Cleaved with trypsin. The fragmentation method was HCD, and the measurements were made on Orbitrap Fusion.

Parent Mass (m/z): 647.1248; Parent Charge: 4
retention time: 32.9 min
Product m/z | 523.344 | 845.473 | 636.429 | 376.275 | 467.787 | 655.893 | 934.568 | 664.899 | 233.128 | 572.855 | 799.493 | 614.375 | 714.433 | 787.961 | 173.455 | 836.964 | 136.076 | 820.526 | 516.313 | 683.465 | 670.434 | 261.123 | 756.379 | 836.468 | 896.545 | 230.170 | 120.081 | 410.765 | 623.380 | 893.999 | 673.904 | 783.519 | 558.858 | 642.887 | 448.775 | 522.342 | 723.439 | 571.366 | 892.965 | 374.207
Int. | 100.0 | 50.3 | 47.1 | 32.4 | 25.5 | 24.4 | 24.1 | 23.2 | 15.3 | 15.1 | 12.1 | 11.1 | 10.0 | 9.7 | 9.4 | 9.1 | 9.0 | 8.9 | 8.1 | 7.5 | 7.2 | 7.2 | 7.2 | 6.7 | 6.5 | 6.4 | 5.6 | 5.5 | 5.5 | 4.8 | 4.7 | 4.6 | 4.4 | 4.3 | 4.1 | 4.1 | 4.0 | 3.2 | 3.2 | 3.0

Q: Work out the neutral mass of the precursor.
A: First m/z − 1.00728, then × 4: 2584.470 Da.

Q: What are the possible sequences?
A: {"(tmt)-LILNHNPLTTVEDPYLFK(tmt)": 0.99}

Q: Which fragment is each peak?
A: 523.344 y2 | 845.473 b13(2+) | 636.429 y3 | 376.275 y1 | 467.787 b6(2+) | 934.568 b6 | 664.899 b10-18(2+) | 233.128 internal PY-28 | 572.855 b8(2+) | 799.493 y4 | 614.375 b9-18(2+) | 714.433 b11-18(2+) | 787.961 b12(2+) | 836.964 b13-17(2+) | 136.076 imm(Y) | 820.526 b5 | 516.313 b7(2+) | 683.465 b4 | 261.123 internal PY | 836.468 b13-18(2+) | 896.545 y5 | 230.170 tag ion | 120.081 imm(F) | 410.765 b5(2+) | 623.380 b9(2+) | 893.999 b14(2+) | 673.904 b10(2+) | 448.775 y5(2+) | 723.439 b11(2+) | 374.207 internal PYL

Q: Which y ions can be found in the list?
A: y1, y2, y3, y4 and y5.

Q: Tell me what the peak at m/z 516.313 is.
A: That's b7(2+) at m/z 516.313, in other words the first 7 residues (LILNHNP), charge 2+.

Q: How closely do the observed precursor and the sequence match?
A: Since the calculated m/z is 647.1240, the error works out to +1.2 ppm.